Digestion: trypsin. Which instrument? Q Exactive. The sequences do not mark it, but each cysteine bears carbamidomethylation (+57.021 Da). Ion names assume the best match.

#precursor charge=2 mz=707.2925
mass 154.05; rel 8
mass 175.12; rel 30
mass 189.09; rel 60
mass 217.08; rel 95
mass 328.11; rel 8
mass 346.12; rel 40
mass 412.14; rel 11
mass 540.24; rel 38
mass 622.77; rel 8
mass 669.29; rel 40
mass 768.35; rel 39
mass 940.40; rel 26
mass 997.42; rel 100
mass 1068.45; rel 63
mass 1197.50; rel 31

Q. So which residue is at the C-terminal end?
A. Arginine (R)

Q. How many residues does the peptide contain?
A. Residues: 13.

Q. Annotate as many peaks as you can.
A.
y(1) +R 175.12
y(4) +SYD 540.24
y(5) +E 669.29
y(6) +V 768.35
y(8) +GD 940.40
y(9) +G 997.42
y(10) +A 1068.45
y(11) +E 1197.50
b(2) +SE 217.08
b(3) +E 346.12
b(3)-H2O 328.11
a(2) 189.09

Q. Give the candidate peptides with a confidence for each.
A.
1. SEEAGGDVESYDR | near certain